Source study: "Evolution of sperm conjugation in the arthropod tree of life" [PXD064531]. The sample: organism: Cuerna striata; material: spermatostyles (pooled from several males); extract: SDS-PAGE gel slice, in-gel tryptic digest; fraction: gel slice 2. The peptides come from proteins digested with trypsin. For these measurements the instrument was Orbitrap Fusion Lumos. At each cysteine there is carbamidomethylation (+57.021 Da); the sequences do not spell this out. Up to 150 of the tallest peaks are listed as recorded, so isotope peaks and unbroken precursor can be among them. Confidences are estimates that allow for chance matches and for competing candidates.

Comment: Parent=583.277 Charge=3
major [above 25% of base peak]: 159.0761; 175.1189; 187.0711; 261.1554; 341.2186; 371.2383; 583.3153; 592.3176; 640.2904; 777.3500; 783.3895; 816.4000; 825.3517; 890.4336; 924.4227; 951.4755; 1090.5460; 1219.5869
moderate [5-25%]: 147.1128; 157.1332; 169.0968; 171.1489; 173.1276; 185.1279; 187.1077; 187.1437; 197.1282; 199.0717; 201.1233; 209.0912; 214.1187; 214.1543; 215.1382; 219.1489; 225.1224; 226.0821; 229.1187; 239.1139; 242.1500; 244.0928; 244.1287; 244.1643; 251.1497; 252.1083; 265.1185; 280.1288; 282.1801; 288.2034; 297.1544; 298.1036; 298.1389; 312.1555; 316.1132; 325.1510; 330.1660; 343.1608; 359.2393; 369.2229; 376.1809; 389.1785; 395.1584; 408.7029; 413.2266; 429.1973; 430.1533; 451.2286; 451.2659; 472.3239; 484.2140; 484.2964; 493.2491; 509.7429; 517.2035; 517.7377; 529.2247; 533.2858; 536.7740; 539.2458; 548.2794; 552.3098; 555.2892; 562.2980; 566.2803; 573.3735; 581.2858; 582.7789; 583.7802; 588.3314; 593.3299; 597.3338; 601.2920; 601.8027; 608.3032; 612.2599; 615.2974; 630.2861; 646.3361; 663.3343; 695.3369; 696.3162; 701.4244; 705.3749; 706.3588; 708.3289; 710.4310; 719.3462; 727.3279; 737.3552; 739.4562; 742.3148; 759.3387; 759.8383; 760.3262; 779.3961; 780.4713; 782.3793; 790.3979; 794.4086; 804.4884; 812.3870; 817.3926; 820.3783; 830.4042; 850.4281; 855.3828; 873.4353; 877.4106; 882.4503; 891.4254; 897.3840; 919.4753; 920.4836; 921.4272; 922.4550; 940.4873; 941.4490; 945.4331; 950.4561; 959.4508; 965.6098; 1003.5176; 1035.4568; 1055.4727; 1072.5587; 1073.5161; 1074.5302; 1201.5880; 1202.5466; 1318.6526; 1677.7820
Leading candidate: DAENVESLIHTYDNK (secure)
Modified residues: none
Elemental formula: C74H114N20O29
Explained intensity: 36%
Bond coverage: 13 of 14
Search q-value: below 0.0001
Source protein: Cyclic nucleotide-binding domain-containing protein (g.38966, A0A1B6FI62)
Peak assignments: {"777.3500": "y6", "1219.5869": "y10", "159.0761": "a2", "1090.5460": "y9", "187.0711": "b2", "640.2904": "y5", "261.1554": "y2", "890.4336": "y7", "147.1128": "y1", "759.3387": "y6-H2O", "517.2035": "internal-HTYD", "1318.6526": "y11", "539.2458": "y4", "1073.5161": "y9-NH3", "316.1132": "b3", "1003.5176": "y8", "244.1287": "y2-NH3", "601.2920": "y10-H2O++", "1201.5880": "y10-H2O", "760.3262": "y6-NH3", "312.1555": "internal-ESL-H2O", "376.1809": "y3", "343.1608": "internal-ENV", "529.2247": "b5", "451.2659": "internal-SLIH", "430.1533": "b4", "330.1660": "internal-ESL", "536.7740": "y9-H2O++", "298.1036": "b3-H2O", "325.1510": "internal-ENV-H2O", "389.1785": "y6++"}
Another precursor seems to contribute: NHLQVIVEPGELNMR [z=3] - y1 175.1189, b2 252.1083, b4 493.2491, y4 533.2858, b5 592.3176, y6 719.3462, y7 816.4000